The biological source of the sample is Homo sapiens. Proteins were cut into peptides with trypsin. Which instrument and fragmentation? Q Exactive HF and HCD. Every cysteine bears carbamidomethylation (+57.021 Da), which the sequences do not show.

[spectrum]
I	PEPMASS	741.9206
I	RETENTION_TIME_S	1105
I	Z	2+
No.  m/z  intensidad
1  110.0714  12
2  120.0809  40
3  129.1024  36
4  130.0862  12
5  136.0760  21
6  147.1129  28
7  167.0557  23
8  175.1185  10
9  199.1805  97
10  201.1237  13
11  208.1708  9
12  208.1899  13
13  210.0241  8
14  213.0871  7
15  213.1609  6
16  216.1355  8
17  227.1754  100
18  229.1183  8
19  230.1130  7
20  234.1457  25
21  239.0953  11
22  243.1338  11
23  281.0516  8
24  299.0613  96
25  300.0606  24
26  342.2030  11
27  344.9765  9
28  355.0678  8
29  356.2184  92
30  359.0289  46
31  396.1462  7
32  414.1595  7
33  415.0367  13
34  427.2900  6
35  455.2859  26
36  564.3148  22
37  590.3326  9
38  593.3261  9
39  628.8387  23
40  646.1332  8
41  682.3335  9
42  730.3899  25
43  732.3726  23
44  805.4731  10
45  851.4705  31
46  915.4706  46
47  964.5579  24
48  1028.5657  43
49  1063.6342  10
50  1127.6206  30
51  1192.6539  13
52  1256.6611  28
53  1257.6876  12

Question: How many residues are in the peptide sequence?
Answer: 13 residues.

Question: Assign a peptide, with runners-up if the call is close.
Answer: ILEVINAHM(ox)VLSK [0.99]

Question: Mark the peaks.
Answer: 147.1129 y1, 234.1457 y2, 593.3261 y5, 730.3899 y6, 915.4706 y8, 1028.5657 y9, 1127.6206 y10, 564.3148 y10^2+, 1256.6611 y11, 628.8387 y11^2+, 227.1754 b2, 356.2184 b3, 455.2859 b4, 129.1024 y1-H2O, 130.0862 y1-NH3, 216.1355 y2-H2O, 851.4705 y8-CH4SO, 964.5579 y9-CH4SO, 199.1805 a2, 427.2900 a4, 201.1237 int. LS, 213.1609 int. VI, 229.1183 int. EV, 243.1338 int. LE, 342.2030 int. LEV, 110.0714 imm H

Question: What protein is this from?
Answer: Replication protein A 32 kDa subunit (RPA2, P15927), residues 159 to 171.

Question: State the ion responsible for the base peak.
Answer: The peak at m/z 227.1754 comes from b2, that is, the first 2 residues (IL), charge 1+.

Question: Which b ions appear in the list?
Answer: b2, b3 and b4.

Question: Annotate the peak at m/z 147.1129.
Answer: The identity of the m/z 147.1129 peak is y1: the last residue (K), charge 1+.